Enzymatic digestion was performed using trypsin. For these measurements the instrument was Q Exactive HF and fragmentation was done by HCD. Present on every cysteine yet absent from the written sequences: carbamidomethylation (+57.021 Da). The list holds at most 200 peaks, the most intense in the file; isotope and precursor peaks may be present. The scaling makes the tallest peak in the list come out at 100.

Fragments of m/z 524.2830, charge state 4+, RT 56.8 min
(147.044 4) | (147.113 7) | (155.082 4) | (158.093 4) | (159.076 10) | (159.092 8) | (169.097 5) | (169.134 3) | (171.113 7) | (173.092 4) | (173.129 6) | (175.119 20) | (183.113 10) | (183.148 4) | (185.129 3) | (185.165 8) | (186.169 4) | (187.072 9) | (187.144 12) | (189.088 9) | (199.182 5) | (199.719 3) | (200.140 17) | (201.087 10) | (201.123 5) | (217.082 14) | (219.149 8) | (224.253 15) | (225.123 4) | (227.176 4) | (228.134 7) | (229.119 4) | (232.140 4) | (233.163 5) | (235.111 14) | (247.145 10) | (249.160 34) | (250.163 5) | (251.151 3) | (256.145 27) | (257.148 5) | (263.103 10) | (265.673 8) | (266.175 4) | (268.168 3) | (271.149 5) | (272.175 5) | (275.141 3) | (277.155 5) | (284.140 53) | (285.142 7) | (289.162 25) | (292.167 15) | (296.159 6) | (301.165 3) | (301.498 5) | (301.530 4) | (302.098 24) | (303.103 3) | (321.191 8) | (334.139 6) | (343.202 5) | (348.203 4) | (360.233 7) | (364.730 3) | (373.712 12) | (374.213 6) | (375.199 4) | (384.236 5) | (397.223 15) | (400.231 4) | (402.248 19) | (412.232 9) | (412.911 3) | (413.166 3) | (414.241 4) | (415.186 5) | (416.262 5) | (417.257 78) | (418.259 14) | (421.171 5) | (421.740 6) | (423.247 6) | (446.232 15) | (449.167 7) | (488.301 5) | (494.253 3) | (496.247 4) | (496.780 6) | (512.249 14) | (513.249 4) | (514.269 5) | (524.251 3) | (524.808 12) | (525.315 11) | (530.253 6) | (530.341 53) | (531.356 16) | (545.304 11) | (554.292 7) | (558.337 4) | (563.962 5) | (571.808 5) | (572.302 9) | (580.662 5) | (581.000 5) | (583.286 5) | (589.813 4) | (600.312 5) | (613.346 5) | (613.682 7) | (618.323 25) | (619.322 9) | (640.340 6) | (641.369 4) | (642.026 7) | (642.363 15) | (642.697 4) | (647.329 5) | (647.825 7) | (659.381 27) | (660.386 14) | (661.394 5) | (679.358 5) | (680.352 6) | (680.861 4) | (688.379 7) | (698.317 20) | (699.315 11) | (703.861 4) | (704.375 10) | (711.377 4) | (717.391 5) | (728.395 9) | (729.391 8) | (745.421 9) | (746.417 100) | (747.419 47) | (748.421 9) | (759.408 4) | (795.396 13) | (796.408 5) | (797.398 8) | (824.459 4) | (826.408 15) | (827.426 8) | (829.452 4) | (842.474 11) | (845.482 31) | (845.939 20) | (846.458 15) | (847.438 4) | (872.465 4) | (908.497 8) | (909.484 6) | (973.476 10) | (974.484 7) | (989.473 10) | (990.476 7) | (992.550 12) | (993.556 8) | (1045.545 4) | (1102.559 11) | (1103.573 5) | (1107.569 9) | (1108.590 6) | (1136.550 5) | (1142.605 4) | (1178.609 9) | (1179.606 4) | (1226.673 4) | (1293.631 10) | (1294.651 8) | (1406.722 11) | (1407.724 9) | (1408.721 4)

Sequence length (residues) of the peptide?
18 residues long.

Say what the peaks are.
147.113 = y(1) +K, 360.233 = y(3) +GR, 417.257 = y(4) +G, 530.341 = y(5) +L, 265.673 = y(5)^2, 659.381 = y(6) +E, 746.417 = y(7) +S, 373.712 = y(7)^2, 845.482 = y(8) +V, 423.247 = y(8)^2, 992.550 = y(9) +F, 496.780 = y(9)^2, 1107.569 = y(10) +D, 554.292 = y(10)^2, 1178.609 = y(11) +A, 589.813 = y(11)^2, 1293.631 = y(12) +D, 647.329 = y(12)^2, 1406.722 = y(13) +L, 703.861 = y(13)^2, 563.962 = y(15)^3 +PW, 909.484 = y(16)^2 +K, 277.155 = b(2) +IY, 688.379 = b(5) +KPW, 1102.559 = b(9), 343.202 = y(3)-NH3, 400.231 = y(4)-NH3, 641.369 = y(6)-H2O, 642.363 = y(6)-NH3, 321.191 = y(6)-H2O^2, 728.395 = y(7)-H2O, 414.241 = y(8)-H2O^2, 249.160 = a(2), 660.386 = a(5), 228.134 = LGG internal, 271.149 = GGR internal, 302.098 = DAD internal, 334.139 = ADF internal, 384.236 = LGGR internal, 397.223 = PWL internal, 412.232 = KPW internal, 449.167 = DADF internal, 512.249 = PWLD internal, 525.315 = KPWL internal, 583.286 = PWLDA internal, 698.317 = PWLDAD internal, 159.092 = imm W, 250.163 = a(2) 13C, 266.175 = y(5)^2 13C, 303.103 = DAD internal 13C, 374.213 = y(7)^2 13C, 418.259 = y(4) 13C, 513.249 = PWLD internal 13C, 647.825 = y(12)^2 13C, 661.394 = a(5) 13C, 699.315 = PWLDAD internal 13C, 747.419 = y(7) 13C, 748.421 = y(7) 13C2, 993.556 = y(9) 13C, 1179.606 = y(11) 13C, 1407.724 = y(13) 13C, 1408.721 = y(13) 13C2

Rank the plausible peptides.
1) IYKPWLDADFVSELGGRK 0.99

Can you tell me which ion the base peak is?
What appears at m/z 746.417 is y(7), namely the last 7 residues (SELGGRK), charge 1+.

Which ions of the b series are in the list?
b2, b5 and b9.

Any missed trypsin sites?
No cut occurred after R17, so the count is 1.